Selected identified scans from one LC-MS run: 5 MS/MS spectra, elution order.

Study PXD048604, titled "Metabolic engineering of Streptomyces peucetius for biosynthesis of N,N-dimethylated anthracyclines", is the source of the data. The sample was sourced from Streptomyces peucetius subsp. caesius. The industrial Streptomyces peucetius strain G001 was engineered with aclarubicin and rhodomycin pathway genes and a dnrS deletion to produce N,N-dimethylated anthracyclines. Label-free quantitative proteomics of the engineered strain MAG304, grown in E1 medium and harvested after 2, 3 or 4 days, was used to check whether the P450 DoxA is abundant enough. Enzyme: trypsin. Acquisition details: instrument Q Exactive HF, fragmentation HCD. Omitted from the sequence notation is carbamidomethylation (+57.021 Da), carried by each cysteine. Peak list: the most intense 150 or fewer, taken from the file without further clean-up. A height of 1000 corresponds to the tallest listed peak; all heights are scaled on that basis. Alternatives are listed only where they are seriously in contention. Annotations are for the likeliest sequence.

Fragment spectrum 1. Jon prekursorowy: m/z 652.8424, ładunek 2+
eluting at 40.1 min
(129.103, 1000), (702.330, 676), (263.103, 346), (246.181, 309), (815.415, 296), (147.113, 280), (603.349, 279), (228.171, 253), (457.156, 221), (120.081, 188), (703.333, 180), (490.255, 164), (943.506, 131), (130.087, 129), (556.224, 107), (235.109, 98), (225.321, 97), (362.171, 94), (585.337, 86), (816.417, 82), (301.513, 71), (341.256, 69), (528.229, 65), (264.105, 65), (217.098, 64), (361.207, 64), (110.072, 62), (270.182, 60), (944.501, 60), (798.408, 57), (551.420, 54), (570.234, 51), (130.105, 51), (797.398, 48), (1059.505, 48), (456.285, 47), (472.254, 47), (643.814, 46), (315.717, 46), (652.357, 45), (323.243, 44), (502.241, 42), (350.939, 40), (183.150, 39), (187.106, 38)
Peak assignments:
147.113,y1 +K
246.181,y2 +V
361.207,y3 +D
490.255,y4 +E
702.330,y6 +PD
943.506,y8 +KI
472.254,y8++
263.103,b2 +FD
362.171,b3 +V
603.349,b5 +KI
1059.505,b9
129.103,y1-H2O
130.087,y1-NH3
228.171,y2-H2O
797.398,y7-H2O
585.337,b5-H2O
798.408,b7-NH3
235.109,a2
341.256,internal VKI
456.285,internal DVKI
457.156,internal PDED
556.224,internal PDEDV
120.081,immonium F
130.105,y1-H2O isotope
264.105,b2 isotope
703.333,y6 isotope
944.501,y8 isotope
Proposed peptides:
#1 FDVKIPDEDVK (secure, 99%)
Modifications: none; Protein match: Acyl carrier protein (acpP, A0ABY6I4N9)

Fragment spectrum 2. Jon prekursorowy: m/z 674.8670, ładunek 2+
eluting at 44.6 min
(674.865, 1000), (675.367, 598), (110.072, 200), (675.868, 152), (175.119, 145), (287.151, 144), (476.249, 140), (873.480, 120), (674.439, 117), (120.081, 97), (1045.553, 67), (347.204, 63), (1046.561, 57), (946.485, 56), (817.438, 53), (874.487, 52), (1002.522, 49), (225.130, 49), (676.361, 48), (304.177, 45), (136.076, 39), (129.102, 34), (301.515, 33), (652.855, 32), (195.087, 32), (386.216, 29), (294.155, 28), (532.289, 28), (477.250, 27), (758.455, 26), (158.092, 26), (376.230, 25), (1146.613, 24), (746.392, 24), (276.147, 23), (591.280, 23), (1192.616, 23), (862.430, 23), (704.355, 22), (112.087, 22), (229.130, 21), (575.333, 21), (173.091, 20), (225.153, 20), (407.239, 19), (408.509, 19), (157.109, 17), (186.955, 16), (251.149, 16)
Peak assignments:
175.119,y1 +R
347.204,y3 +TA
476.249,y4 +E
591.280,y5 +D
704.355,y6 +L
817.438,y7 +L
946.485,y8 +E
1045.553,y9 +V
304.177,b2 +FR
532.289,b4 +VE
758.455,b6 +LL
873.480,b7 +D
1002.522,b8 +E
157.109,y1-H2O
158.092,y1-NH3
229.130,y2-NH3
287.151,b2-NH3
386.216,b3-NH3
674.865,precursor++
173.091,internal TA
112.087,immonium R-NH3
120.081,immonium F
477.250,y4 isotope
675.367,precursor++ isotope
675.868,precursor++ 2nd isotope
874.487,b7 isotope
1046.561,y9 isotope
Proposed peptides:
#1 FRVELLDETAR (secure, 99%)
Modifications: none; Protein match: Homogentisate 1,2-dioxygenase (hmgA, A0ABY6I5Z8)

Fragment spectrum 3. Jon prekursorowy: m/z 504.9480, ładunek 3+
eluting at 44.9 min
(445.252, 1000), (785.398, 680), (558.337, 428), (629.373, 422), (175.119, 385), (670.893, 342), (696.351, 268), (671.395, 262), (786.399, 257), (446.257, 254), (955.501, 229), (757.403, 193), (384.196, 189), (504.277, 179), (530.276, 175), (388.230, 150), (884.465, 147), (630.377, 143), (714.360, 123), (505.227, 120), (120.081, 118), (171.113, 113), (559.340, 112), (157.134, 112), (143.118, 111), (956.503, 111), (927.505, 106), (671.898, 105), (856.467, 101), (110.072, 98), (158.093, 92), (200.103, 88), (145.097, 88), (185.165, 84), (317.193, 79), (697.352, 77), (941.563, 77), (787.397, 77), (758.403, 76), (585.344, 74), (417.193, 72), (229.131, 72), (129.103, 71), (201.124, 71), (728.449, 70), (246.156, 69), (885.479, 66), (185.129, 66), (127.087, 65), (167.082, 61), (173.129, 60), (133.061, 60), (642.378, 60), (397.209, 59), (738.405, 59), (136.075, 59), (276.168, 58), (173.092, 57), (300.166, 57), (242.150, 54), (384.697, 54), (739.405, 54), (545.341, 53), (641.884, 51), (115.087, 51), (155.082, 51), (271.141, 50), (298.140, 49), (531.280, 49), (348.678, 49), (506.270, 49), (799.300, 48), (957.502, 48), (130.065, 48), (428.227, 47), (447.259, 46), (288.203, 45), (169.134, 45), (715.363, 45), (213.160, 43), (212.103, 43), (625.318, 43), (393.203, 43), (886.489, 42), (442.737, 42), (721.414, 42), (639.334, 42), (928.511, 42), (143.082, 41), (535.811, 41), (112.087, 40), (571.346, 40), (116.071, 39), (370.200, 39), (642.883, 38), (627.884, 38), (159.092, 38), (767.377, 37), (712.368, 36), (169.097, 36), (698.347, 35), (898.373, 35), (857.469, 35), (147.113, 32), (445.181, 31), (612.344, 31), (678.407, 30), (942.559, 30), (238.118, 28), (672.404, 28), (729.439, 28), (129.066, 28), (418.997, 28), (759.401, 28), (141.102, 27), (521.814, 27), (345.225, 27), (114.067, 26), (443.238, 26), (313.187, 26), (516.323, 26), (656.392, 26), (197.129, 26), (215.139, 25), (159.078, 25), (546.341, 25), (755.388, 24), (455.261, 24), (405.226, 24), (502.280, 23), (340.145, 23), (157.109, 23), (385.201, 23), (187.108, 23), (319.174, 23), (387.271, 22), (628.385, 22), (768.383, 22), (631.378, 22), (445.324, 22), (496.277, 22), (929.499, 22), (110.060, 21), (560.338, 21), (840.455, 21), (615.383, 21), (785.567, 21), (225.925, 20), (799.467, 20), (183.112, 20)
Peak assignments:
175.119,y1 +R
246.156,y2 +A
317.193,y3 +A
388.230,y4 +A
445.252,y5 +G
558.337,y6 +L
629.373,y7 +A
417.193,b3 +RME
530.276,b4 +L
714.360,b6 +PS
785.398,b7 +A
393.203,b7++
884.465,b8 +V
442.737,b8++
955.501,b9 +A
157.109,y1-H2O
158.093,y1-NH3
229.131,y2-NH3
300.166,y3-NH3
428.227,y5-NH3
612.344,y7-NH3
696.351,b6-H2O
348.678,b6-H2O++
384.196,b7-H2O++
502.280,a4
757.403,a7
856.467,a8
927.505,a9
115.087,internal AA-CO
129.066,internal GA
143.082,internal AA
143.118,internal AV-CO
157.134,internal AL-CO
159.078,internal SA
171.113,internal AV
185.129,internal AL
200.103,internal GAA
242.150,internal AVA
271.141,internal GAAA
313.187,internal ALGA
112.087,immonium R-NH3
384.697,b7-H2O++ isotope
385.201,b7-H2O++ 2nd isotope
443.238,b8++ isotope
446.257,y5 isotope
447.259,y5 2nd isotope
531.280,b4 isotope
559.340,y6 isotope
560.338,y6 2nd isotope
630.377,y7 isotope
631.378,y7 2nd isotope
697.352,b6-H2O isotope
715.363,b6 isotope
758.403,a7 isotope
759.401,a7 2nd isotope
786.399,b7 isotope
787.397,b7 2nd isotope
857.469,a8 isotope
928.511,a9 isotope
956.503,b9 isotope
957.502,b9 2nd isotope
Proposed peptides:
#1 RMELPSAVALGAAAR (secure, 99%)
Modifications: none; Protein match: SDR family oxidoreductase (OGH68_24315, A0ABY6IEY5)

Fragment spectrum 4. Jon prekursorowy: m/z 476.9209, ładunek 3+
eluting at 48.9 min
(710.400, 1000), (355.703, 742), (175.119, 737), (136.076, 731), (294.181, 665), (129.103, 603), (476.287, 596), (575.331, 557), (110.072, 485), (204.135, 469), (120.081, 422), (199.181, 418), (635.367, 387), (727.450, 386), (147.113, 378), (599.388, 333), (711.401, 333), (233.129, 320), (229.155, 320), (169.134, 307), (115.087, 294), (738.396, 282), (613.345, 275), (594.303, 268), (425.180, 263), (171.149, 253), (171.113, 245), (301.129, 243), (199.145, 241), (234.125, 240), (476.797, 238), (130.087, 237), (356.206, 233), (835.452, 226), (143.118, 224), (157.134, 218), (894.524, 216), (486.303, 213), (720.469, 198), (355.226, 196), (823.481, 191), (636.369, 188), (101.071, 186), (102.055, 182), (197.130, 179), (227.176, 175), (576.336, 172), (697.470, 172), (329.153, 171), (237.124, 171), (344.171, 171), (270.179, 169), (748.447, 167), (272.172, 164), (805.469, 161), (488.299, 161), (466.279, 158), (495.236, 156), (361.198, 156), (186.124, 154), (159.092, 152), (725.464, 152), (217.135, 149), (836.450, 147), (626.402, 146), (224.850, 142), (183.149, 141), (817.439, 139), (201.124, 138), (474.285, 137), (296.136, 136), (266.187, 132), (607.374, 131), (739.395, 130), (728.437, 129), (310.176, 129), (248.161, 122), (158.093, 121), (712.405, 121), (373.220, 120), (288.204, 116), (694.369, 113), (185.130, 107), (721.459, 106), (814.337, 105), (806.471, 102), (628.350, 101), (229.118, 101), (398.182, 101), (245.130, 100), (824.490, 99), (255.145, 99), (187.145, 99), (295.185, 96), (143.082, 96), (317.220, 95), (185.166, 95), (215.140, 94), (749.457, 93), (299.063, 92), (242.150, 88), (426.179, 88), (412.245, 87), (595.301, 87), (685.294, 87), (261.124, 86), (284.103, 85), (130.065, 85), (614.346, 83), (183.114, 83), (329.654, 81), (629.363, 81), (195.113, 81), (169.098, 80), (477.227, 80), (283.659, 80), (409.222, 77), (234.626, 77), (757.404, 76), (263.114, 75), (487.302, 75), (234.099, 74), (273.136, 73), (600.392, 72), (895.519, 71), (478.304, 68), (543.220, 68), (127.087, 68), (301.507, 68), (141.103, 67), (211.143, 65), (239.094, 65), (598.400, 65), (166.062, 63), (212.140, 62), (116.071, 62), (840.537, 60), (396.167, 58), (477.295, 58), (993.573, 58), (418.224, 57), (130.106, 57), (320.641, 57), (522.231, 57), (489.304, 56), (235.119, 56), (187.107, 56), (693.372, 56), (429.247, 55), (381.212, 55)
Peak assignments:
175.119,y1 +R
361.198,y2 +W
474.285,y3 +L
575.331,y4 +T
738.396,y5 +Y
835.452,y6 +P
418.224,y6++
301.129,b2 +YH
398.182,b3 +P
495.236,b4 +P
594.303,b5 +V
158.093,y1-NH3
344.171,y2-NH3
817.439,y6-H2O
409.222,y6-H2O++
273.136,a2
294.181,internal PPV
110.072,immonium H
136.076,immonium Y
159.092,immonium W
295.185,internal PPV isotope
576.336,y4 isotope
595.301,b5 isotope
739.395,y5 isotope
836.450,y6 isotope
Proposed peptides:
#1 YHPPVPYTLWR (secure, 99%)
Modifications: none; Protein match: Cytochrome P-450 monooxygenase DoxA (doxA, Q93MI2)
Apparently also in the isolation window: GTHEPYEVVALPFYKR, charge 4, m/z 477.25; its peaks: b3 296.136, b4 425.180, y3 466.279, b5 522.231, y4 613.345, b6 685.294, y5 710.400, b7 814.337, y6 823.481, y7 894.524

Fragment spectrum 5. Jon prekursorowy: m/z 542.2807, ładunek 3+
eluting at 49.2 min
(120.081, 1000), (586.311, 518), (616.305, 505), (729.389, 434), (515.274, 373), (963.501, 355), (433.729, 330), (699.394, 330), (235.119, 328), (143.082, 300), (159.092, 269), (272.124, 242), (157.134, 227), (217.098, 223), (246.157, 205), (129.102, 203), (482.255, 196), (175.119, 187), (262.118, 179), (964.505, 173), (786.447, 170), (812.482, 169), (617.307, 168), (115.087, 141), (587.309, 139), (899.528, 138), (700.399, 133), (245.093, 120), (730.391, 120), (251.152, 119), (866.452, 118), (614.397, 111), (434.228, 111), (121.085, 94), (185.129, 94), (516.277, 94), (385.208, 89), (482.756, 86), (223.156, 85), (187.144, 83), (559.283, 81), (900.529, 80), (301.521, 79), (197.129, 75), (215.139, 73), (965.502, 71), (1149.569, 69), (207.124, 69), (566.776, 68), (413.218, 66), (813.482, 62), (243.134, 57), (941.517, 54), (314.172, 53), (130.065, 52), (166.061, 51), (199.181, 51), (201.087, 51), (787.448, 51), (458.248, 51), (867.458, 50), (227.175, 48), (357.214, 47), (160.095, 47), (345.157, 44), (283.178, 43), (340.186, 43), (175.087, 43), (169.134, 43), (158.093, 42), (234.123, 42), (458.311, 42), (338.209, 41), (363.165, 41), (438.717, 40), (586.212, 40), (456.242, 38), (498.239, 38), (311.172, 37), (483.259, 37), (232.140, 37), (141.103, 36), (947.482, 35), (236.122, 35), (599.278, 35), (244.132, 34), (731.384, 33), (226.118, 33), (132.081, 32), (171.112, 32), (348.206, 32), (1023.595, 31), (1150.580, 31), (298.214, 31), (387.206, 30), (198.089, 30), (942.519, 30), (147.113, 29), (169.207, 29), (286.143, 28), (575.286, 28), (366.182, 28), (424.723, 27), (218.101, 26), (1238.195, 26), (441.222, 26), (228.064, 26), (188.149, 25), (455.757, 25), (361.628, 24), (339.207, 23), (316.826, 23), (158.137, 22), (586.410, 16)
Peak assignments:
175.119,y1 +R
246.157,y2 +A
559.283,y5 +PSE
616.305,y6 +G
729.389,y7 +L
866.452,y8 +H
433.729,y8++
963.501,y9 +P
482.255,y9++
1149.569,y10 +W
575.286,y10++
262.118,b2 +FN
363.165,b3 +T
158.093,y1-NH3
599.278,y6-NH3
424.723,y8-H2O++
566.776,y10-NH3++
245.093,b2-NH3
345.157,b3-H2O
234.123,a2
171.112,internal LG
187.144,internal TI-CO
197.129,internal TI-H2O
201.087,internal EA
207.124,internal PH-CO
215.139,internal TI
223.156,internal HL-CO
235.119,internal PH
251.152,internal HL
348.206,internal PHL
120.081,immonium F
159.092,immonium W
121.085,immonium F isotope
160.095,immonium W isotope
188.149,internal TI-CO isotope
236.122,internal PH isotope
434.228,y8++ isotope
482.756,y9++ isotope
483.259,y9++ 2nd isotope
617.307,y6 isotope
730.391,y7 isotope
867.458,y8 isotope
964.505,y9 isotope
965.502,y9 2nd isotope
1150.580,y10 isotope
Proposed peptides:
#1 FNTIWPHLGPSEAR (secure, 99%)
Modifications: none; Protein match: FxSxx-COOH system tetratricopeptide repeat protein (fxsT, A0ABY6I2X8)
Apparently also in the isolation window: AAELLAGPWR, charge 2, m/z 542.30; its peaks: b2 143.082, b3 272.124, b4 385.208, y3 458.248, y4 515.274, y5 586.311, y6 699.394, y7 812.482, y8 941.517